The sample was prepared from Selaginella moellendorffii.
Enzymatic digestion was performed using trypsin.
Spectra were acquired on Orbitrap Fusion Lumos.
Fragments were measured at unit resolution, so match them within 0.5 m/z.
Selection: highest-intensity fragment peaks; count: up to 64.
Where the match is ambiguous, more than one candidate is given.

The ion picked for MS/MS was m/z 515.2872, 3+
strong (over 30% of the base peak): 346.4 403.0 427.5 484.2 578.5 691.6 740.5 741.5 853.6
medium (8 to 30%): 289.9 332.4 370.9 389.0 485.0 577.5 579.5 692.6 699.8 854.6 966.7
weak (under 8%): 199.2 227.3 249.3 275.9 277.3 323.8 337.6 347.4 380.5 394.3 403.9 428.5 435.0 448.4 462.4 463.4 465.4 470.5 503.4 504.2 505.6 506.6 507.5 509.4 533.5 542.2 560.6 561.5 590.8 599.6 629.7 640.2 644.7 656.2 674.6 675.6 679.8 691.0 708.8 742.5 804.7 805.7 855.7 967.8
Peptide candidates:
1. KQHALIIYDDLSK - 99%
PTMs: none | Elemental formula: C70H114N18O21 | Theoretical neutral mass: 1542.8406 Da | Bonds covered: 10 of 12 | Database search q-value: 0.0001 | Protein match: ATP synthase subunit alpha (atpA, C7B2E9) | Organism: Selaginella moellendorffii | Measured neutral mass: 1542.840 Da | Residues whose order the peaks leave open: H3-A4, S12-K13
Interpreted peaks:
- b5^2, 289.9
- b6^2, 346.4
- y6^2, 370.9
- b7^2, 403.0
- y7^2, 427.5
- y4, 462.4
- y4 iso1, 463.4
- b4, 465.4
- y8^2, 484.2
- b9^2, 542.2
- b5-17, 561.5
- y5, 577.5
- b5, 578.5
- b5 iso1, 579.5
- b10^2, 599.6
- y11^2, 644.7
- b11^2, 656.2
- b6, 691.6
- b6 iso1, 692.6
- b12^2 or y12-18^2, 699.8
- y12^2, 708.8
- y6, 740.5
- y6 iso1, 741.5
- b7, 804.7
- b7 iso1, 805.7
- y7, 853.6
- y7 iso1, 854.6
- y8, 966.7